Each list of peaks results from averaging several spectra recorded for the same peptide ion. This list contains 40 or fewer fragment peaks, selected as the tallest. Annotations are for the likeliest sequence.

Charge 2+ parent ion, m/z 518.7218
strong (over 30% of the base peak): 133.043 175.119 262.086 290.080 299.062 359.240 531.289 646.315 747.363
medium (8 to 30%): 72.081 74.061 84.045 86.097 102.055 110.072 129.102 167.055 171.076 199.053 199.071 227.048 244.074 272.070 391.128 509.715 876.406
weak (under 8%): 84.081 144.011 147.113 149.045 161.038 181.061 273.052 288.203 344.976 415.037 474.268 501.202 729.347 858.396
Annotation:
175.12  y1
288.20  y2
359.24  y3
474.27  y4
531.29  y5
646.32  y6
747.36  y7
876.41  y8
290.08  b2
391.13  b3
729.35  y7-H2O
858.40  y8-H2O
272.07  b2-H2O
133.04  a1
262.09  a2
509.72  precursor-H2O²⁺
74.06  imm. T
84.05  imm. E-H2O
86.10  imm. L/I
102.06  imm. E
Peptide matches:
* C[Carbamidomethyl]ETN[Deamidated]GDAIR [very strong, 99%]
Formula: C39H65N13O18S
Calculated monoisotopic mass: 1035.4291 Da
Explained intensity: 71%
Bond coverage: 8 of 8
Protein: Malonyl CoA-acyl carrier protein transacylase (fabD, P0AAI9)
Location: 236-244
Species: Escherichia coli
Order not shown by the fragments: none

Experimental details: Sample species: Escherichia coli. Fragmentation: HCD.